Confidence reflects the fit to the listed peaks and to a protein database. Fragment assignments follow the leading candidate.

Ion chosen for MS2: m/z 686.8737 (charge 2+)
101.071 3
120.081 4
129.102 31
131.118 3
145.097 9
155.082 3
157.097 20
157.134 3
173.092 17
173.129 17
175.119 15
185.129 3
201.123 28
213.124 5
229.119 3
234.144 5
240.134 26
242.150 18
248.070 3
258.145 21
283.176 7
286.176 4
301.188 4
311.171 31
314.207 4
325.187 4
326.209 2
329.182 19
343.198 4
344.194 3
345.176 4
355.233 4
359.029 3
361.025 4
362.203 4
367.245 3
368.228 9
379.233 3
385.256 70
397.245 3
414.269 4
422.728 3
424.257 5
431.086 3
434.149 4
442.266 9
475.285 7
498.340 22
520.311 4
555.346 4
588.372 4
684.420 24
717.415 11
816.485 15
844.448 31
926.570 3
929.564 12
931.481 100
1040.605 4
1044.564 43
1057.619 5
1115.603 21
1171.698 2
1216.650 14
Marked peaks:
| m/z | ion |
|---|---|
| 175.119 | y1 +R |
| 385.256 | y3 +PL |
| 498.340 | y4 +L |
| 684.420 | y5 +W |
| 844.448 | y6 +C[+57.0215] |
| 422.728 | y6^2 |
| 931.481 | y7 +S |
| 1044.564 | y8 +L |
| 1115.603 | y9 +A |
| 1216.650 | y10 +T |
| 157.097 | b2 +GV |
| 258.145 | b3 +T |
| 329.182 | b4 +A |
| 442.266 | b5 +L |
| 367.245 | y3-18 |
| 368.228 | y3-17 |
| 240.134 | b3-18 |
| 311.171 | b4-18 |
| 424.257 | b5-18 |
| 129.102 | a2 |
| 301.188 | a4 |
| 414.269 | a5 |
| 145.097 | internal TA-28 |
| 155.082 | internal TA-18 |
| 157.134 | internal AL-28 |
| 173.092 | internal TA |
| 185.129 | internal AL |
| 248.070 | internal SC[+57.0215] |
| 286.176 | internal TAL |
| 434.149 | internal SC[+57.0215]W |
Proposed peptide: GVTALSC[+57.0215]WLPLR (99%)
Mods: carbamidomethylation on C7
Molecular formula: C62H101N17O16S
Monoisotopic mass: 1371.7333 Da
Precursor mass error: -0.3 ppm
Bond coverage: 9 of 11
Protein match: Acyl-protein thioesterase 1 (LYPLA1, O75608)
Location: 138-149
Measured neutral mass: 1371.733 Da
Order not fixed by the main ion series: G1-V2, P10-L11
Probably co-isolated: SLLQLVEILQSK, 2+, precursor 685.92. Ions: b2 201.123, y2 234.144, b3 314.207, y3 362.203, y4 475.285, b5 555.346, y5 588.372, y6 717.415, y7 816.485, y8 929.564, y9 1057.619

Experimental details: Species of origin: Homo sapiens. Sample details: run type: fraction series; strain: MHCC97H; material: cells; health: hepatocellular carcinoma; method: Q Exactive, data-dependent LC-MS/MS; fraction: fraction 20. The method of fragmentation was HCD.